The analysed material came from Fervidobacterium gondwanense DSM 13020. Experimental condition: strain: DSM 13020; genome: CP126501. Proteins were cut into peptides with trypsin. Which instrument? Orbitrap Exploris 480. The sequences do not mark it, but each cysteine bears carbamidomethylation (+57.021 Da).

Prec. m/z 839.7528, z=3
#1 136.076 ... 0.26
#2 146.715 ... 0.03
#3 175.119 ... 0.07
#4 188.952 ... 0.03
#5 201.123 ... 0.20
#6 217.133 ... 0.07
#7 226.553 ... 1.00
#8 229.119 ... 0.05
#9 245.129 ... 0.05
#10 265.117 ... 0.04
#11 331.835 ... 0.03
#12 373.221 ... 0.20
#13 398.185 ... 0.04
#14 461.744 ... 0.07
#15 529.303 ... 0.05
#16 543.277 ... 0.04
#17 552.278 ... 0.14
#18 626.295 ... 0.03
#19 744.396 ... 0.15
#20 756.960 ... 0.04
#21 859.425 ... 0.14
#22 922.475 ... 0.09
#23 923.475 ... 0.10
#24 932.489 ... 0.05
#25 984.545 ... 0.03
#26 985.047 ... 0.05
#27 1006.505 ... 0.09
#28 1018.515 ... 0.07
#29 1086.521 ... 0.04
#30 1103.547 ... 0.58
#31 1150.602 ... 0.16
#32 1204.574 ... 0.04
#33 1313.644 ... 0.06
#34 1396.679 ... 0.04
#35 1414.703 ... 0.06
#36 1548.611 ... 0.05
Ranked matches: {"DLPYHPLSINYTPFDSQGVPTR": 0.99}
Modifications: none | Mass error: +1.2 ppm | Bond coverage: 12 of 21 | Organism: Fervidobacterium gondwanense | Residues the ladder does not order: D1-L2, P3-H5, P6-S8, I9-N10, S16-Q17, G18-V19, P20-T21
Explained peaks: 136.076 imm(Y); 175.119 y1; 201.123 a2; 217.133 int. PF-CO; 229.119 b2; 245.129 int. PF; 265.117 int. YT; 373.221 y3; 398.185 int. PYH; 529.303 y5; 543.277 y10-H2O(2+); 552.278 y10(2+); 626.295 b5; 744.396 y7; 859.425 y8; 923.475 b8; 1006.505 y9; 1018.515 b9-H2O; 1086.521 y10-NH3; 1103.547 y10; 1150.602 b10; 1204.574 y11; 1313.644 b11; 1396.679 b12-H2O; 1414.703 b12